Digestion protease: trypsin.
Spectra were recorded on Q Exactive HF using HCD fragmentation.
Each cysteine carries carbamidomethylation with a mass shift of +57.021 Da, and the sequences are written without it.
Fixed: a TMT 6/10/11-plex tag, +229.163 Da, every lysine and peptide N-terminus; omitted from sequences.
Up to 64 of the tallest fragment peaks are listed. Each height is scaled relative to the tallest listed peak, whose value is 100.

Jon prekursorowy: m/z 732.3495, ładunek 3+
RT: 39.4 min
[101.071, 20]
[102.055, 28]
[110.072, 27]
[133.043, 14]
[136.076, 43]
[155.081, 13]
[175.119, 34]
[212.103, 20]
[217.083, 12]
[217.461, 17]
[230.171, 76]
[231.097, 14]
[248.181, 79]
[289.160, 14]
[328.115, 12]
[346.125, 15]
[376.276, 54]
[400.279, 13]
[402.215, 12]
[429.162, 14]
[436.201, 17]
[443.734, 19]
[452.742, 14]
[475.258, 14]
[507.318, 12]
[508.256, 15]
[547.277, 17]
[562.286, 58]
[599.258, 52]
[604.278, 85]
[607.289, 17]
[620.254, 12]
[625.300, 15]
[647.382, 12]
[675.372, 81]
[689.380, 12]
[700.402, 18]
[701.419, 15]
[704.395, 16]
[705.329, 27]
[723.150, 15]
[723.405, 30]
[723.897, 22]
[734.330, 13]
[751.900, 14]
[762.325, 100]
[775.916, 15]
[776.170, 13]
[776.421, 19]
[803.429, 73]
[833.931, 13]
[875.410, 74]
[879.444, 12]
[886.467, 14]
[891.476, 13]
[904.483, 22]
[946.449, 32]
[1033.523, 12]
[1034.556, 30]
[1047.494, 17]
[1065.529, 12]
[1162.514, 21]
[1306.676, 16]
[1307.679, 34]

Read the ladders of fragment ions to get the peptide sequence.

The uncharged mass of the precursor at m/z 732.3495 (3+) is 2194.027 Da.

y ladder, starting at 19.018 for water plus a proton, read from the C-terminus:
y1 175.119: +156.101 = R
y3 436.201: +261.082 = a gap that fits C(+57.02) + T, or M(+15.99) + N (order open)
y4 599.258: +163.057 = Y
y5 762.325: +163.067 = Y
y6 875.410: +113.085 = L/I
y7 946.449: +71.039 = A
y8 1047.494: +101.045 = T
y9 1162.514: +115.020 = D
Whole peptide (MH+) minus the last y ion: 1032.52 = unidentified residues

Reading from the N-terminal end, the b series starts at a proton (1.007):
b2 475.258: +474.251 = a gap that fits M + N, after taking off the terminal +229.16 (order open)
b3 562.286: +87.028 = S
b4 675.372: +113.086 = L/I
b5 803.429: +128.057 = Q
b6 904.483: +101.054 = T
b7 1033.523: +129.040 = E

Putting the steps together: [474.251 Da]SLQTEDTALYY[261.082 Da]R. This is not a full sequence. Mass does not tell L from I, so L stands for either.

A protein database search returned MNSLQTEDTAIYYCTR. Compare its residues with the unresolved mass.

The gap of 474.251 is (+229.16)-MN, calculated 474.246.
The gap of 261.082 is C(+57.02)T, calculated 261.078.
Total: 2194.024 Da calculated, 2194.027 Da from the precursor.

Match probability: 0.99
Fragment annotation:
175.12 → y1 +R
436.20 → y3 +CT
599.26 → y4 +Y
762.33 → y5 +Y
875.41 → y6 +I
946.45 → y7 +A
1047.49 → y8 +T
1162.51 → y9 +D
475.26 → b2 +MN
562.29 → b3 +S
675.37 → b4 +L
803.43 → b5 +Q
904.48 → b6 +T
1033.52 → b7 +E
886.47 → b6-H2O
328.12 → internal-TED-H2O
346.13 → internal-TED
101.07 → imm. Q
102.06 → imm. E
133.04 → imm. C(cam)
136.08 → imm. Y
230.17 → intact tag